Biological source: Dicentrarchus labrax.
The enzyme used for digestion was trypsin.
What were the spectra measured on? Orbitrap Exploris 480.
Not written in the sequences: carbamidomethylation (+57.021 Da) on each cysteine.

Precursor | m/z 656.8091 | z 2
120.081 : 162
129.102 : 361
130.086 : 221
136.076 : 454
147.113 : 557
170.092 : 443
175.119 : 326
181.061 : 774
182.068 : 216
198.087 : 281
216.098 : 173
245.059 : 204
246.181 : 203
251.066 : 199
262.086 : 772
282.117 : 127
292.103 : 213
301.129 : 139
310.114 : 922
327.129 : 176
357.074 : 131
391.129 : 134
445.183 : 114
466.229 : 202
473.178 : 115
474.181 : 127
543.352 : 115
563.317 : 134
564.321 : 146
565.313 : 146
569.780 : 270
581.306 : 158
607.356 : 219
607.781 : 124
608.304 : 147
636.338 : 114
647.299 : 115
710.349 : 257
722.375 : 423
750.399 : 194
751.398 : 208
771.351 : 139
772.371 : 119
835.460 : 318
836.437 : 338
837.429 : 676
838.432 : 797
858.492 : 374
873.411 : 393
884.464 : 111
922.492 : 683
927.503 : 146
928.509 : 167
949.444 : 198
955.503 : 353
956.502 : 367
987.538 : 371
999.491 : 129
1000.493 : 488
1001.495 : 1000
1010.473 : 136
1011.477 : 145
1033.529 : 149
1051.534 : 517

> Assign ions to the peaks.
129.102 (y1-H2O), 130.086 (y1-NH3), 147.113 (y1), 198.087 (b2-CH4SO), 245.059 (b2-NH3), 246.181 (y2), 262.086 (b2), 327.129 (b3-CH4SO), 391.129 (b3), 543.352 (y5-CH4SO), 722.375 (y6), 835.460 (y7), 858.492 (y8-CH4SO), 922.492 (y8), 987.538 (y9-CH4SO), 1033.529 (y9-H2O), 1051.534 (y9)

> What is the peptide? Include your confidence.
1. NM(+15.99)ESLDTM(+15.99)LVK, near certain
Further peaks fit a co-eluting peptide: RPPEQYIAHYEVSYGR/3 at m/z 655.66, with 175.119 (y1), 581.306 (y5), 710.349 (y6), 873.411 (y7), 884.464 (b7), 955.503 (b8), 1010.473 (y8)